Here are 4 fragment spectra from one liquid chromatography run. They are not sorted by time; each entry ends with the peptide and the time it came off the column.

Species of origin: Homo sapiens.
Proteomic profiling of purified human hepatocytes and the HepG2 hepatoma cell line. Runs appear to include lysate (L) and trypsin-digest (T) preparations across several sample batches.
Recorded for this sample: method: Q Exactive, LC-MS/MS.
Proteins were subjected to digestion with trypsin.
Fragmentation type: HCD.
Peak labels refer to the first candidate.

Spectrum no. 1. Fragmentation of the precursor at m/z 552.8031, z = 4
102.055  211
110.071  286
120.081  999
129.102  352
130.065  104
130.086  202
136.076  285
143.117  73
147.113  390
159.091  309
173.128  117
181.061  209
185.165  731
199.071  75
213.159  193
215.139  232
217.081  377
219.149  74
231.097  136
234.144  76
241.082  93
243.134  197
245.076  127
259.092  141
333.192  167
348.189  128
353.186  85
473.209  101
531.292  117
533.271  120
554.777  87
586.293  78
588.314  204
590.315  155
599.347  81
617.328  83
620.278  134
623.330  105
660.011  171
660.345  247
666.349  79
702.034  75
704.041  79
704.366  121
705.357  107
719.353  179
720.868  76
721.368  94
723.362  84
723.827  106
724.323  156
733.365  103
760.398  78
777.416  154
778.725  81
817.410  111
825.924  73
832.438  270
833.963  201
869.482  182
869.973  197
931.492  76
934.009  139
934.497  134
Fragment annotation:
- y(1), 147.113
- y(2), 234.144
- y(3), 348.189
- y(5), 590.315
- y(6), 719.353
- y(7), 832.438
- y(8), 931.492
- y(12)^2+, 720.868
- y(13)^2+, 777.416
- y(14)^2+, 833.963
- y(15)^2+, 869.482
- y(16)^2+, 934.009
- b(2), 213.159
- y(1)-H2O, 129.102
- y(1)-NH3, 130.086
- a(2), 185.165
- imm. E, 102.055
- imm. H, 110.071
- y(12)^2+ M+1, 721.368
ID: VLEEALLSREHVLELENSK (prob. 99%)
RT (min): 117.0

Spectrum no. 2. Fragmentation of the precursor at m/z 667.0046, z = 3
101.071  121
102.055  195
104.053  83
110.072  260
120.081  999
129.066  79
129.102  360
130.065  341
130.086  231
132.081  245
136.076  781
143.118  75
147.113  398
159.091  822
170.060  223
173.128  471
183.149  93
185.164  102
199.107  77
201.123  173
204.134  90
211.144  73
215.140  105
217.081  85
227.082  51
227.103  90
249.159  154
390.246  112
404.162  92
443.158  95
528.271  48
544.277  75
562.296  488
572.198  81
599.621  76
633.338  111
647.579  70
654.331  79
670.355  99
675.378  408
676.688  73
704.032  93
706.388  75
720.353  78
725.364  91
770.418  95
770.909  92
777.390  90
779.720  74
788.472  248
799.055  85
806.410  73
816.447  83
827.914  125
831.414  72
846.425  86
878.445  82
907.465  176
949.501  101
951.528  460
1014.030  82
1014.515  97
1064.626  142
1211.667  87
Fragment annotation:
- y(1), 147.113
- y(3), 390.246
- y(5), 562.296
- y(6), 675.378
- y(7), 788.472
- y(8), 951.528
- y(9), 1064.626
- y(10), 1211.667
- y(13)^2+, 770.418
- y(14)^2+, 827.914
- y(15)^2+, 878.445
- y(1)-H2O, 129.102
- y(1)-NH3, 130.086
- y(5)-H2O, 544.277
- internal-TD, 217.081
- imm. Q, 101.071
- imm. E, 102.055
- imm. F, 120.081
- imm. Y, 136.076
- imm. W, 159.091
ID: WGTDEAQFIYILGN(deam)RSK (prob. 99%)
RT (min): 162.6

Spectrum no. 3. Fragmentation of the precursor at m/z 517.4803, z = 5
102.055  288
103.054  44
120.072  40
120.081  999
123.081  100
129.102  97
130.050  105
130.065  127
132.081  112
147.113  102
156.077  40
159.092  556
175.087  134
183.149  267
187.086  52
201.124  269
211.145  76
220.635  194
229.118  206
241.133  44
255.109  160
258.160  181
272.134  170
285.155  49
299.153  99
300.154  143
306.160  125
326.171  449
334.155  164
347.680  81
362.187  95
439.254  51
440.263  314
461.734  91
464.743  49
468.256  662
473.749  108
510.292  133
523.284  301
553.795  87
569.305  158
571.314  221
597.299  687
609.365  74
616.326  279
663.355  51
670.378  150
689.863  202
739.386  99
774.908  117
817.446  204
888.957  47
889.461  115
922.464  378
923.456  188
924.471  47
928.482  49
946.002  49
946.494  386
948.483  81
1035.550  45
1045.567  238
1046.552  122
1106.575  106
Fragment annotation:
- y(1), 147.113
- y(4), 571.314
- y(5), 670.378
- y(6), 817.446
- y(7), 946.494
- y(7)^2+, 473.749
- y(8), 1045.567
- y(8)^2+, 523.284
- y(9)^2+, 616.326
- y(10)^2+, 689.863
- y(11)^2+, 739.386
- y(12)^2+, 774.908
- y(14)^2+, 888.957
- b(2), 272.134
- b(4), 468.256
- b(5), 597.299
- b(5)^2+, 299.153
- b(6)^2+, 347.680
- b(8), 922.464
- b(8)^2+, 461.734
- b(9), 1035.550
- b(10), 1106.575
- b(10)^2+, 553.795
- y(1)-H2O, 129.102
- y(7)-H2O, 928.482
- y(7)-H2O^2+, 464.743
- b(2)-NH3, 255.109
- b(16)-H2O^2+, 948.483
- a(4), 440.263
- a(5), 569.305
- internal-PL-CO, 183.149
- internal-VE-CO, 201.124
- internal-PL, 211.145
- internal-VE, 229.118
- internal-DLA, 300.154
- internal-FW-CO, 306.160
- internal-PVE, 326.171
- internal-FW, 334.155
- internal-VEPL, 439.254
- internal-PLDLA, 510.292
- internal-PLDLAV, 609.365
- imm. E, 102.055
- imm. F, 120.081
- imm. W, 159.092
ID: DRPVEPLDLAVFWVEFVMRHK (prob. 90%)
RT (min): 212.2

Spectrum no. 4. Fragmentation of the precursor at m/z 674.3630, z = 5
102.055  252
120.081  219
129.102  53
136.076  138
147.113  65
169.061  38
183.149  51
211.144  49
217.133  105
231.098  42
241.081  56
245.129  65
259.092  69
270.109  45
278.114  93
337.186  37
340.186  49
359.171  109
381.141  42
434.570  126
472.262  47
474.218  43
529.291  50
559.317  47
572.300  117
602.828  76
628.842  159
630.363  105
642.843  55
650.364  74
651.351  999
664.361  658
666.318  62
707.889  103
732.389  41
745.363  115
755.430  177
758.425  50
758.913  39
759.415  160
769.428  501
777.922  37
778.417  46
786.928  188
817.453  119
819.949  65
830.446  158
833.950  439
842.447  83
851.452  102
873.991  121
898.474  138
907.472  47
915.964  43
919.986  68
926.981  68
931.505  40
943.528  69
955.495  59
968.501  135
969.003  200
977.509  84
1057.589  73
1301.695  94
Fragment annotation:
- y(1), 147.113
- y(5), 630.363
- y(6), 759.415
- y(7), 830.446
- y(8), 943.528
- y(9)^2+, 529.291
- y(10)^2+, 602.828
- y(11), 1301.695
- y(11)^2+, 651.351
- y(11)^3+, 434.570
- y(12)^2+, 707.889
- y(13)^2+, 758.425
- y(14)^2+, 786.928
- y(15)^2+, 851.452
- y(16)^2+, 915.964
- b(7), 745.363
- b(10)^2+, 572.300
- b(11)^2+, 628.842
- b(12)^2+, 664.361
- b(14)^2+, 769.428
- b(15)^2+, 833.950
- b(16)^2+, 898.474
- b(17)^2+, 926.981
- b(18)^2+, 977.509
- y(1)-H2O, 129.102
- y(11)-NH3^2+, 642.843
- y(14)-H2O^2+, 777.922
- y(14)-NH3^2+, 778.417
- y(15)-H2O^2+, 842.447
- b(18)-H2O^2+, 968.501
- b(18)-NH3^2+, 969.003
- internal-PL-CO, 183.149
- internal-PL, 211.144
- internal-PF-CO, 217.133
- internal-EE-CO, 231.098
- internal-EE-H2O, 241.081
- internal-PF, 245.129
- internal-EE, 259.092
- internal-PLE, 340.186
- internal-PFN, 359.171
- imm. E, 102.055
- imm. F, 120.081
ID: GRMTLADIERIAPLEEGTLPFNLAEAQRQK (prob. 99%)
RT (min): 193.4